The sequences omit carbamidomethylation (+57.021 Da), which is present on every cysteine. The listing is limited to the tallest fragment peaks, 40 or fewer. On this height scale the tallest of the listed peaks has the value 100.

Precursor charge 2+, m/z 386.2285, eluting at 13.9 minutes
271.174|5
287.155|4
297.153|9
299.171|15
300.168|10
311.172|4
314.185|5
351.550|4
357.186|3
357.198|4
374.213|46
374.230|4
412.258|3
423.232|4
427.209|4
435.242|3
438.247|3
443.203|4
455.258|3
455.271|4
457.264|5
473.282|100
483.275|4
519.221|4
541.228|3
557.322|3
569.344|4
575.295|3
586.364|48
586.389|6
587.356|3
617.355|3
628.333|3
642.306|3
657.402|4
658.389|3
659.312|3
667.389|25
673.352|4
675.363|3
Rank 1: NAIVGAAR (0.99)
Modified residues: none
Intensity explained: 64%
Neutral mass: 770.442 Da
Stretches of unproven order: A6-R8
Annotation:
271.174	a3+
299.171	b3+
300.168	y3-NH3+
357.186	y4-NH3+
374.213	y4+
455.258	b5+
473.282	y5+
569.344	y6-NH3+
586.364	y6+
657.402	y7+

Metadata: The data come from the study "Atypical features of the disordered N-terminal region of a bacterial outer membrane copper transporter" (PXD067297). Sample source (organism): Caulobacter vibrioides NA1000. Sample conditions: strain: NA1000; medium: PYE. Digest: trypsin. Instrument for these spectra: timsTOF Pro.